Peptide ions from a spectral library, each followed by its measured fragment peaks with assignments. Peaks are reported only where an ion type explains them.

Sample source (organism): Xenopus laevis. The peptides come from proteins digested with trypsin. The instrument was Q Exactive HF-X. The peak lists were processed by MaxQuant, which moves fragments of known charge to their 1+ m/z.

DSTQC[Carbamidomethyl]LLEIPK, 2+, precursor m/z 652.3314
-----
m/z=101.071 h=9 ion=immonium Q
m/z=102.055 h=10 ion=immonium E
m/z=129.102 h=19 ion=y1-H2O
m/z=130.086 h=11 ion=y1-NH3
m/z=147.113 h=22 ion=y1
m/z=175.071 h=16 ion=a2
m/z=185.056 h=8 ion=b2-H2O
m/z=203.066 h=13 ion=b2
m/z=212.103 h=9 ion=int(TQ-H2O)
m/z=226.155 h=13 ion=y2-H2O
m/z=230.113 h=10 ion=int(TQ)
m/z=243.134 h=9 ion=int(LE)
m/z=244.165 h=100 ion=y2
m/z=274.122 h=10 ion=int(C[Carbamidomethyl]L)
m/z=286.103 h=17 ion=b3-H2O
m/z=357.249 h=15 ion=y3
m/z=516.248 h=22 ion=int(C[Carbamidomethyl]LLE)
m/z=599.375 h=14 ion=y5
m/z=712.458 h=14 ion=y6
m/z=872.490 h=30 ion=y7
-----
Probability correct: 0.99